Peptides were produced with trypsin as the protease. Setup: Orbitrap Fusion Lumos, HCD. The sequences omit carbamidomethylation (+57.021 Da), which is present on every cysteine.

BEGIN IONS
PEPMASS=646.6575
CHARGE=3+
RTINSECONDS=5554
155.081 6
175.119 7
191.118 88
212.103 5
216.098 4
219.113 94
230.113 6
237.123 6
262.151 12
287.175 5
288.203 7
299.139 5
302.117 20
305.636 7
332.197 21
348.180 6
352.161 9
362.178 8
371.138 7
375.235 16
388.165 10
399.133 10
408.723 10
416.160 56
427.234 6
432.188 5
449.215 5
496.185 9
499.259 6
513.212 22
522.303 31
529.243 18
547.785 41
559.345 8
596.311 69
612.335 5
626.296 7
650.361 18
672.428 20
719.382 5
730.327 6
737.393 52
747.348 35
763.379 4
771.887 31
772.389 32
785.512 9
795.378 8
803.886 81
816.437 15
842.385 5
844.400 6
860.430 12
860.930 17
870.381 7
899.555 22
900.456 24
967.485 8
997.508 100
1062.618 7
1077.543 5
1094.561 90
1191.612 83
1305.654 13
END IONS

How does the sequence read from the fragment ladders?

Precursor m/z = 646.6575, charge = 3+, neutral mass = 1936.951 Da.

y ladder from the C-terminus, baseline water + proton = 19.018:
y1 175.119: +156.101 = R
y2 262.151: +87.032 = S
y3 375.235: +113.084 = L/I
y4 522.303: +147.068 = F
y5 650.361: +128.058 = Q
y6 737.393: +87.032 = S
y7 900.456: +163.063 = Y
y8 997.508: +97.052 = P
y9 1094.561: +97.053 = P
y10 1191.612: +97.051 = P
y11 1305.654: +114.042 = N
Whole peptide (MH+) minus the last y ion: 632.30 = an open gap

b ladder as read from the N-terminus, with a proton (1.007) as the base:
b2 219.113: +218.106 = a gap that could be A + F
b3 332.197: +113.084 = L/I
b 747.348: +415.151 = an open gap
b 844.400: +97.052 = P

The complement of y 1305.654 lies 301.11 from b 332.197: a gap that could be D + W

Result: <gap 218.106>L<gap 301.11>NPPPYSQFLSR, incomplete where a mass is shown. Read L as L or I.

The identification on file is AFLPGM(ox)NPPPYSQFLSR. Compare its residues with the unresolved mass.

218.106 = AF (calculated 218.106)
301.11 = PGM(ox) (calculated 301.110)
The peptide's calculated mass is 1936.951 Da.

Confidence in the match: 95%
Fragment ions: y1 +R = 175.119; y2 +S = 262.151; y3 +L = 375.235; y4 +F = 522.303; y5 +Q = 650.361; y6 +S = 737.393; y7 +Y = 900.456; y8 +P = 997.508; y8^2+ = 499.259; y9 +P = 1094.561; y9^2+ = 547.785; y10 +P = 1191.612; y10^2+ = 596.311; y11 +N = 1305.654; y14^2+ +PGM(ox) = 803.886; y15^2+ +L = 860.430; b2 +AF = 219.113; b3 +L = 332.197; b7 = 747.348; b8 +P = 844.400; y6-H2O = 719.382; y9-NH3 = 1077.543; y14-CH4SO^2+ = 771.887; y14-NH3^2+ = 795.378; b7-NH3 = 730.327; a2 = 191.118; int PG = 155.081; int NP = 212.103; int SQ = 216.098; int PGM(ox) = 302.117; int PGM(ox)N = 416.160; int PGM(ox)NP = 513.212; y14-CH4SO^2+ iso1 = 772.389; y15^2+ iso1 = 860.930